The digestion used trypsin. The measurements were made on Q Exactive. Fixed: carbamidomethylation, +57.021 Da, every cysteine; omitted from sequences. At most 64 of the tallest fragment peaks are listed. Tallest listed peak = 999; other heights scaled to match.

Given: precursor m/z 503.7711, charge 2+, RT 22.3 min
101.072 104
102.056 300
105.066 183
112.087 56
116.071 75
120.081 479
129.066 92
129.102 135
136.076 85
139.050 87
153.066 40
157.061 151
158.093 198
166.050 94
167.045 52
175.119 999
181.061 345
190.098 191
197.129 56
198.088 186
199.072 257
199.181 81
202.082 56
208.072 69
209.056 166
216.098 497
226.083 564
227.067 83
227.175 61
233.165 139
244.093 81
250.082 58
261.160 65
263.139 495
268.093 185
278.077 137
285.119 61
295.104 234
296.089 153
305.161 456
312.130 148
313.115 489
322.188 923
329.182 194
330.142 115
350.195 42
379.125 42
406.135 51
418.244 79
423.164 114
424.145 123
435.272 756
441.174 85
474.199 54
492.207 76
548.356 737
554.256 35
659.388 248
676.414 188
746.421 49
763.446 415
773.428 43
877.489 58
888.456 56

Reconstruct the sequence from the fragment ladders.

At charge 2+, a precursor m/z of 503.7711 gives a neutral mass of 1005.528 Da.

y series, read from the C-terminus, beginning at water plus a proton (19.018):
y1 175.119: +156.101 = R
y2 322.188: +147.069 = F
y3 435.272: +113.084 = L/I
y4 548.356: +113.084 = L/I
y5 676.414: +128.058 = Q
y6 763.446: +87.032 = S
y7 877.489: +114.043 = N
Step from the final y ion to the whole peptide (MH+): 129.05 = E

The spectrum matches ENSQLIFR, whose calculated mass is 1005.524 Da. The masses do not tell L from I, so that choice is not read from the ladders.

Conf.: 0.99
What each peak is:
175.119 y1 +R
322.188 y2 +F
435.272 y3 +I
548.356 y4 +L
676.414 y5 +Q
763.446 y6 +S
877.489 y7 +N
244.093 b2 +EN
158.093 y1-NH3
305.161 y2-NH3
418.244 y3-NH3
659.388 y5-NH3
746.421 y6-NH3
226.083 b2-H2O
227.067 b2-NH3
313.115 b3-H2O
441.174 b4-H2O
554.256 b5-H2O
102.056 a1
216.098 a2
199.181 LI-CO internal
202.082 NS internal
227.175 LI internal
233.165 IF-CO internal
261.160 IF internal
312.130 NSQ-H2O internal
329.182 SQL internal
330.142 NSQ internal
101.072 imm(Q)
112.087 imm(R-NH3)
120.081 imm(F)